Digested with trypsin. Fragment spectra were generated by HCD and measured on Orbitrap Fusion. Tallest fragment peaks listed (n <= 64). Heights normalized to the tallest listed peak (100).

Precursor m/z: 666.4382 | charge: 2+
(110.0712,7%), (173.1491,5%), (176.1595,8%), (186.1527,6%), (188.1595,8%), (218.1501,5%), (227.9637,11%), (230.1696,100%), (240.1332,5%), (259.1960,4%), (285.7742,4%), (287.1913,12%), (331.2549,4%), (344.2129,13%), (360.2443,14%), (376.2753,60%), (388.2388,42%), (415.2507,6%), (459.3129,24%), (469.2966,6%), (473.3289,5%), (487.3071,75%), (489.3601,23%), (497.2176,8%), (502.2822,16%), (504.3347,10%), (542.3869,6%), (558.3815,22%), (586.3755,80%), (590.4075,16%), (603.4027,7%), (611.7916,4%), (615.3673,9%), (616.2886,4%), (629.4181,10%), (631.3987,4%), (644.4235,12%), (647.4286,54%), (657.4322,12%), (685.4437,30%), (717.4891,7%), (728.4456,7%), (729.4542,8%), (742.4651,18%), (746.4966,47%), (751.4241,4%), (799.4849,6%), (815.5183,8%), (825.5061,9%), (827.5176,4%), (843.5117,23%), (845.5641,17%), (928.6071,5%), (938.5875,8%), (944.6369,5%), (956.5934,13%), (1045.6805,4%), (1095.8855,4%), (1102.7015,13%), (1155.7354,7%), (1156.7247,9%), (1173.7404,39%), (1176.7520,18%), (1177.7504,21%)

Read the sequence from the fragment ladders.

Precursor m/z 666.4382, charge 2+, neutral mass 1330.862 Da.

y ions read from the C-terminal end; the starting point is water plus a proton (19.018):
y1 376.2753: +357.2575 = K(+229.16)
y2 489.3601: +113.0848 = L/I
y3 590.4075: +101.0474 = T
y4 647.4286: +57.0211 = G
y5 746.4966: +99.0680 = V
y6 845.5641: +99.0675 = V
y7 944.6369: +99.0728 = V
y8 1045.6805: +101.0436 = T
MH+ exceeds the last y ion by 286.19, corresponding to G with the terminal +229.16

Reading the b ions from the N-terminus, with a proton (1.007) as the start:
b1 287.1913: +286.1840 = G with the terminal +229.16
b2 388.2388: +101.0475 = T
b3 487.3071: +99.0683 = V
b4 586.3755: +99.0684 = V
b5 685.4437: +99.0682 = V
b6 742.4651: +57.0214 = G
b7 843.5117: +101.0466 = T
b8 956.5934: +113.0817 = L/I
From the final b ion to the whole peptide (MH+ minus water): 357.27 = K(+229.16)

The matching sequence is [+229.1629]-GTVVVGTIK[+229.1629], which has a calculated mass of 1330.859 Da. Note that the steps do not separate L from I.

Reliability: 99%
Peaks accounted for:
m/z 230.1696: whole tag
m/z 586.3755: b4
m/z 487.3071: b3
m/z 376.2753: y1
m/z 647.4286: y4
m/z 746.4966: y5
m/z 388.2388: b2
m/z 685.4437: b5
m/z 459.3129: a3
m/z 489.3601: y2
m/z 843.5117: b7
m/z 558.3815: a4
m/z 742.4651: b6
m/z 845.5641: y6
m/z 590.4075: y3
m/z 360.2443: a2
m/z 956.5934: b8
m/z 287.1913: b1
m/z 657.4322: prec-H2O++
m/z 629.4181: y4-H2O
m/z 825.5061: b7-H2O
m/z 938.5875: b8-H2O
m/z 815.5183: a7
m/z 469.2966: b3-H2O
m/z 944.6369: y7
m/z 928.6071: a8
m/z 1045.6805: y8
m/z 259.1960: a1